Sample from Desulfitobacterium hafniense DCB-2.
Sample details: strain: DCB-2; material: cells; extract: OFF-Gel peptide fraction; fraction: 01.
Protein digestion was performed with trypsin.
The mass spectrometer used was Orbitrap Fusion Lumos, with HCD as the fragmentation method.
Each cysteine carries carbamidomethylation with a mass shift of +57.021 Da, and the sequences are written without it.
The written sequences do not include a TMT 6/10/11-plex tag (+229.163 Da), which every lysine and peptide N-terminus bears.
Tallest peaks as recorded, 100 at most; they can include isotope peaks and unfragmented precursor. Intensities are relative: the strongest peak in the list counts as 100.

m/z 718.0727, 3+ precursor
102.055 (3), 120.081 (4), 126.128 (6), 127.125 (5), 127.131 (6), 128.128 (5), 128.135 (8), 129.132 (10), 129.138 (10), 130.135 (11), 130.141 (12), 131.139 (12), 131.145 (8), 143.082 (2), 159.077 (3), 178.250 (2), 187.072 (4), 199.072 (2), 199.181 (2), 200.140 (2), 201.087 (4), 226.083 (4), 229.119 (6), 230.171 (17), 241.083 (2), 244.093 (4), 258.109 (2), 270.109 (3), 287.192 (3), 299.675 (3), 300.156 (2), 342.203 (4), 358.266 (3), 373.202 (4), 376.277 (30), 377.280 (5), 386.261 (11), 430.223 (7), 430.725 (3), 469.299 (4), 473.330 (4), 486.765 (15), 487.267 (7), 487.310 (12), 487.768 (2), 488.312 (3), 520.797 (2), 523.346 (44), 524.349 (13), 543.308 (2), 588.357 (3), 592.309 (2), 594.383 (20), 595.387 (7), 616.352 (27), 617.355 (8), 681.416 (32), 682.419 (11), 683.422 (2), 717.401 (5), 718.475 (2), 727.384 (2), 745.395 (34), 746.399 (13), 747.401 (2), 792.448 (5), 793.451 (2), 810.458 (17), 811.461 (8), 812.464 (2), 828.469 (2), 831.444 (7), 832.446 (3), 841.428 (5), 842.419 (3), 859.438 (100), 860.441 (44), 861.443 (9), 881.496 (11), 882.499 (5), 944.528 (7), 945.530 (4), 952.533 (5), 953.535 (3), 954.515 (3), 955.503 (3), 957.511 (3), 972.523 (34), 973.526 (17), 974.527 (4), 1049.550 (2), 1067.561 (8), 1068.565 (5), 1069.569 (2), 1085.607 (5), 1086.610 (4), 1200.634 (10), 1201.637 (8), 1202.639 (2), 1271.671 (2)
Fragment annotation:
376.277,y_1 +K
473.330,y_2 +P
828.469,b_5
957.511,b_6 +E
358.266,y_1-18
810.458,b_5-18
102.055,imm E
120.081,imm F
230.171,cleaved tag
126.128,reporter ion
127.125,reporter ion
127.131,reporter ion
128.128,reporter ion
128.135,reporter ion
129.132,reporter ion
129.138,reporter ion
130.135,reporter ion
130.141,reporter ion
131.139,reporter ion
131.145,reporter ion
377.280,y_1 isotope
811.461,b_5-18 isotope
812.464,b_5-18 2nd isotope
Putative peptide: EQLIDEVEFIYAPK - 0.90
Monoisotopic mass: 2151.1869 Da; Mass error: +4.3 ppm; Matched intensity: 22%; From protein: Riboflavin biosynthesis protein RibD (Dhaf_2808, B8FXB3); Protein positions: 306-319; Precursor neutral mass: 2151.196 Da; Order taken from the database: E1-D5, V7-A12
Probable second peptide in the scan: GVTEENLLDAAESAFK/3 at m/z 718.06, with b_2 386.261, b_3 487.310, y_2 523.346, y_3 594.383, b_4 616.352, y_4 681.416, b_5 745.395, b_6 859.438, y_6 881.496, y_7 952.533, b_7 972.523, y_8 1067.561, b_8 1085.607, b_9 1200.634, b_10 1271.671